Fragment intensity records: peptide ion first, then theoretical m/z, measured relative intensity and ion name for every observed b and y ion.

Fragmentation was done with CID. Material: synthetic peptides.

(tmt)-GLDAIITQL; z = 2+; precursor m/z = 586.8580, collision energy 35
  m/z: 260.160 intensity: 9 ion: y_2
  m/z: 361.208 intensity: 32 ion: y_3
  m/z: 400.276 intensity: 2 ion: b_2
  m/z: 474.292 intensity: 21 ion: y_4
  m/z: 515.303 intensity: 22 ion: b_3
  m/z: 699.424 intensity: 42 ion: b_5
  m/z: 812.508 intensity: 100 ion: b_6
  m/z: 913.556 intensity: 22 ion: b_7
  m/z: 1041.614 intensity: 2 ion: b_8

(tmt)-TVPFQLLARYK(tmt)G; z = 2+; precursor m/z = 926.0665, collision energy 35
  m/z: 331.218 intensity: 20 ion: b_1
  m/z: 430.286 intensity: 34 ion: b_2
  m/z: 433.297 intensity: 4 ion: y_2
  m/z: 527.339 intensity: 2 ion: b_3
  m/z: 589.366 intensity: 1 ion: y_8^2
  m/z: 596.361 intensity: 10 ion: y_3
  m/z: 628.390 intensity: 6 ion: b_9^2
  m/z: 674.407 intensity: 4 ion: b_4
  m/z: 709.922 intensity: 2 ion: b_10^2
  m/z: 711.427 intensity: 20 ion: y_10^2
  m/z: 752.462 intensity: 8 ion: y_4
  m/z: 760.961 intensity: 19 ion: y_11^2
  m/z: 802.466 intensity: 8 ion: b_5
  m/z: 823.499 intensity: 21 ion: y_5
  m/z: 888.550 intensity: 63 ion: b_11^2
  m/z: 915.550 intensity: 4 ion: b_6
  m/z: 936.583 intensity: 5 ion: y_6
  m/z: 1028.634 intensity: 8 ion: b_7
  m/z: 1049.667 intensity: 10 ion: y_7
  m/z: 1099.671 intensity: 5 ion: b_8
  m/z: 1177.725 intensity: 6 ion: y_8
  m/z: 1255.772 intensity: 4 ion: b_9
  m/z: 1324.794 intensity: 3 ion: y_9
  m/z: 1418.836 intensity: 4 ion: b_10
  m/z: 1421.847 intensity: 100 ion: y_10
  m/z: 1520.915 intensity: 11 ion: y_11

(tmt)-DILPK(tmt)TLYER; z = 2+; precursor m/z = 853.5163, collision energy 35
  m/z: 345.197 intensity: 49 ion: b_1
  m/z: 458.281 intensity: 24 ion: b_2
  m/z: 467.225 intensity: 3 ion: y_3
  m/z: 513.342 intensity: 3 ion: b_5^2
  m/z: 519.811 intensity: 1 ion: y_6^2
  m/z: 563.865 intensity: 5 ion: b_6^2
  m/z: 568.337 intensity: 25 ion: y_7^2
  m/z: 571.365 intensity: 25 ion: b_3
  m/z: 580.309 intensity: 3 ion: y_4
  m/z: 620.407 intensity: 8 ion: b_7^2
  m/z: 624.879 intensity: 7 ion: y_8^2
  m/z: 668.418 intensity: 2 ion: b_4
  m/z: 681.357 intensity: 100 ion: y_5
  m/z: 701.939 intensity: 7 ion: b_8^2
  m/z: 766.460 intensity: 30 ion: b_9^2
  m/z: 1025.676 intensity: 4 ion: b_5
  m/z: 1038.615 intensity: 3 ion: y_6
  m/z: 1126.724 intensity: 2 ion: b_6
  m/z: 1135.667 intensity: 61 ion: y_7
  m/z: 1239.808 intensity: 3 ion: b_7
  m/z: 1248.751 intensity: 19 ion: y_8
  m/z: 1361.835 intensity: 15 ion: y_9
  m/z: 1402.871 intensity: 3 ion: b_8
  m/z: 1531.914 intensity: 16 ion: b_9

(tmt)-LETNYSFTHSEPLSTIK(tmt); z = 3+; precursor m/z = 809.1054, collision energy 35
  m/z: 343.254 intensity: 2 ion: b_1
  m/z: 376.276 intensity: 17 ion: y_1
  m/z: 444.292 intensity: 2 ion: y_6^2
  m/z: 472.297 intensity: 3 ion: b_2
  m/z: 489.360 intensity: 9 ion: y_2
  m/z: 573.345 intensity: 1 ion: b_3
  m/z: 590.407 intensity: 10 ion: y_3
  m/z: 620.859 intensity: 10 ion: y_9^2
  m/z: 661.833 intensity: 21 ion: b_9^2
  m/z: 671.382 intensity: 4 ion: y_10^2
  m/z: 677.440 intensity: 17 ion: y_4
  m/z: 687.387 intensity: 6 ion: b_4
  m/z: 705.349 intensity: 34 ion: b_10^2
  m/z: 744.917 intensity: 4 ion: y_11^2
  m/z: 769.870 intensity: 82 ion: b_11^2
  m/z: 788.433 intensity: 13 ion: y_12^2
  m/z: 790.524 intensity: 11 ion: y_5
  m/z: 818.396 intensity: 7 ion: b_12^2
  m/z: 850.451 intensity: 6 ion: b_5
  m/z: 869.964 intensity: 3 ion: y_13^2
  m/z: 874.938 intensity: 12 ion: b_13^2
  m/z: 887.576 intensity: 100 ion: y_6
  m/z: 918.454 intensity: 4 ion: b_14^2
  m/z: 937.483 intensity: 7 ion: b_6
  m/z: 968.978 intensity: 2 ion: b_15^2
  m/z: 977.510 intensity: 3 ion: y_15^2
  m/z: 1016.619 intensity: 18 ion: y_7
  m/z: 1025.520 intensity: 6 ion: b_16^2
  m/z: 1042.031 intensity: 3 ion: y_16^2
  m/z: 1084.551 intensity: 9 ion: b_7
  m/z: 1103.651 intensity: 21 ion: y_8
  m/z: 1185.599 intensity: 17 ion: b_8
  m/z: 1240.710 intensity: 3 ion: y_9
  m/z: 1322.658 intensity: 1 ion: b_9
  m/z: 1409.690 intensity: 1 ion: b_10
  m/z: 1538.732 intensity: 2 ion: b_11